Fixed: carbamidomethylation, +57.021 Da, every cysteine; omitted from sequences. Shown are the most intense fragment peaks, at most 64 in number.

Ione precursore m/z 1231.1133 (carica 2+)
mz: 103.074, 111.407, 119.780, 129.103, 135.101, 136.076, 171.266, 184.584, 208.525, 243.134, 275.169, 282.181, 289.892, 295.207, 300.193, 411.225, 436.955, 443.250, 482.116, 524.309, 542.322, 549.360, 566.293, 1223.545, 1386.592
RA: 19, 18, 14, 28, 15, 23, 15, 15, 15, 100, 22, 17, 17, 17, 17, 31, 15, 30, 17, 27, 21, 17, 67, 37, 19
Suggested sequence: LELSVLYKEYAEDDNIYQQK - good, 90%
Elemental formula: C111H169N25O38 | Calculated monoisotopic mass: 2460.2060 Da | Explained intensity: 64% | Cleavages seen: 7 of 19 | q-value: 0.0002 | Source protein: Ubiquitin thioesterase OTUB1 (OTUB1, Q96FW1) | Species: Homo sapiens | Measured neutral mass: 2460.212 Da | Residues the ladder does not order: L1-E2, L3-S4, L6-E9, A11-I16, Y17-Q18, Q19-K20
Peak labels:
129.103 → y1-H2O
136.076 → imm Y
243.134 → b2
275.169 → y2
282.181 → internal-LSV-H2O
300.193 → internal-LSV
443.250 → b4
524.309 → b5-H2O
542.322 → b5
566.293 → y4
1223.545 → y10
1386.592 → y11

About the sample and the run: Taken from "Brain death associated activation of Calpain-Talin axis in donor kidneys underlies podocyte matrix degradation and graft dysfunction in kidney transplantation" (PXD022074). organism=Homo sapiens. Experimental condition: run type: fraction series; material: kidney cortex biopsy, pooled; fraction: gel slice 17. Protease for the digest: trypsin. Data acquired on Q Exactive HF.